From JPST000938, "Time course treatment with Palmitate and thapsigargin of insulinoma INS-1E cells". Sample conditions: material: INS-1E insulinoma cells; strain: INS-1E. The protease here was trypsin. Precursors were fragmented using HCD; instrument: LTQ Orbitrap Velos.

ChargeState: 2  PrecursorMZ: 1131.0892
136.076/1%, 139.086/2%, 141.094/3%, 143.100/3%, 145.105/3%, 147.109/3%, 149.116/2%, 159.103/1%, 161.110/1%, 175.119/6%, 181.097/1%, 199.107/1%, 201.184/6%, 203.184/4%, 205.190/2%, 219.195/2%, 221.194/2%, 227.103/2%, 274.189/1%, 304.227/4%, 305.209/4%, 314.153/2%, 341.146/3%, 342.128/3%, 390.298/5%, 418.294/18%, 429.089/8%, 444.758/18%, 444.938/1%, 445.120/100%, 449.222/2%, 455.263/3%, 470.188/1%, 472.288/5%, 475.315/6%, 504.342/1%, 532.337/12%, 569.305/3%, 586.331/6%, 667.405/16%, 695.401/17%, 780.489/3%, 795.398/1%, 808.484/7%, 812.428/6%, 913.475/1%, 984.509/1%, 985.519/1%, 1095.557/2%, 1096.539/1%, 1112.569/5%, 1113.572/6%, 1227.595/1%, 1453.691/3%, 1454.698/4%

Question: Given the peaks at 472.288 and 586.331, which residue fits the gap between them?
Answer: Between the peaks lies a gap of 114.043, matching asparagine (N), for which the residue mass is 114.043.

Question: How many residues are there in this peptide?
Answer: It contains 18 residues.

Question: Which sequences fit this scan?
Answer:
- [iTRAQ8plex]-LGGYLPEDQATPENPTVR: 99%

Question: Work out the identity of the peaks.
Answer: 136.076 [imm Y]; 175.119 [y1]; 274.189 [y2]; 305.209 [tag ion]; 341.146 [int PEN]; 342.128 [int PED]; 390.298 [a1]; 418.294 [b1]; 455.263 [y4-NH3]; 470.188 [int PEDQ]; 472.288 [y4]; 475.315 [b2]; 504.342 [a3]; 532.337 [b3]; 569.305 [y5-NH3]; 586.331 [y5]; 667.405 [a4]; 695.401 [b4]; 780.489 [a5]; 795.398 [y7-NH3]; 808.484 [b5]; 812.428 [y7]; 913.475 [y8]; 984.509 [y9]; 985.519 [y9 13C]; 1112.569 [y10]; 1113.572 [y10 13C]; 1227.595 [y11]; 1453.691 [y13]; 1454.698 [y13 13C]

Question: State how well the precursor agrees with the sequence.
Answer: We calculate m/z 1131.0894, so the error is -0.2 ppm.

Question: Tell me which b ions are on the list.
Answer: b1, b2, b3, b4 and b5.